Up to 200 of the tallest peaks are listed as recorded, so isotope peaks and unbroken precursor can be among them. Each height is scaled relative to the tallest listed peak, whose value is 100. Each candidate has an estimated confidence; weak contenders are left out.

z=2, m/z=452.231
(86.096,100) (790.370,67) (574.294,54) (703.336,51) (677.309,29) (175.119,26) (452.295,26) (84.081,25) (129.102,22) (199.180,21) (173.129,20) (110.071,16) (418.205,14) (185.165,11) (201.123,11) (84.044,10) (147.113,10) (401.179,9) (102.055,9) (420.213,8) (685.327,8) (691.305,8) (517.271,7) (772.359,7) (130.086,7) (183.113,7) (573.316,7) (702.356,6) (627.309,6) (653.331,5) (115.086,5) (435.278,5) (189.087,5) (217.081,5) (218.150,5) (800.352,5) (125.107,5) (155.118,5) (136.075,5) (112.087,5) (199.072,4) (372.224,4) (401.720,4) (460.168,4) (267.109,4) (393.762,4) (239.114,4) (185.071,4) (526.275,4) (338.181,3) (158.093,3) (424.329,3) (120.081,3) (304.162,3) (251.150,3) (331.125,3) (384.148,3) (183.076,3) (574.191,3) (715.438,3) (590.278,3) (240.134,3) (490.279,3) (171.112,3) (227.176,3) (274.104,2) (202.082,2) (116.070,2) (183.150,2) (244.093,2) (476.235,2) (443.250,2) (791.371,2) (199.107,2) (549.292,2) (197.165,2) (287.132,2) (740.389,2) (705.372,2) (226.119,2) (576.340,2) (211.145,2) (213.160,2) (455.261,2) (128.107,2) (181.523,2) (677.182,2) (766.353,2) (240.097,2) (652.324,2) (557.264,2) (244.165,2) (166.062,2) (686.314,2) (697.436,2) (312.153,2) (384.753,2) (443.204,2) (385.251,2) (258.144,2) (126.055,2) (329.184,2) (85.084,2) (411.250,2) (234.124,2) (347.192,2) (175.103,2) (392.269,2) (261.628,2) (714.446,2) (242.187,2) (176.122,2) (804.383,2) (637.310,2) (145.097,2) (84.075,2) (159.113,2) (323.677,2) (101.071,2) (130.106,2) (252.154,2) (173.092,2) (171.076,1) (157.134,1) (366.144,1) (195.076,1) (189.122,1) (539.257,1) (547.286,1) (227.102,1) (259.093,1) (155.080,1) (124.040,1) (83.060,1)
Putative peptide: LSEGVNER
Certainty: 99%
Modified residues: none; Theoretical neutral mass: 902.4458 Da; Share of listed intensity explained: 51%; Bond coverage: 7 of 7; Organism: Pisum sativum
Annotated peaks: 84.04 -> Imm-E-H2O | 86.10 -> Imm-L/I | 102.06 -> Imm-E | 112.09 -> Imm-R-NH3 | 158.09 -> y1-NH3 | 173.13 -> a2 | 175.12 -> y1 | 176.12 -> y1 13C | 183.11 -> b2-H2O | 189.09 -> SE-CO internal | 199.07 -> SE-H2O internal | 201.12 -> b2 | 217.08 -> SE internal | 244.09 -> NE internal | 274.10 -> SEG internal | 287.13 -> y2-NH3 | 304.16 -> y2 | 312.15 -> b3-H2O | 401.18 -> y3-NH3 | 418.21 -> y3 | 517.27 -> y4 | 557.26 -> y5-NH3 | 574.29 -> y5 | 685.33 -> y6-H2O | 686.31 -> y6-NH3 | 703.34 -> y6 | 772.36 -> y7-H2O | 790.37 -> y7 | 791.37 -> y7 13C

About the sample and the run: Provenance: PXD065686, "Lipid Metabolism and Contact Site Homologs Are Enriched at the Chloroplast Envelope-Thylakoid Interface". Material from Lathyrus oleraceus was analysed. Sample conditions: material: chloroplast membrane fraction; extract: sucrose gradient membrane fraction, in-gel tryptic digest. The digesting enzyme was trypsin. Instrument: Orbitrap Eclipse.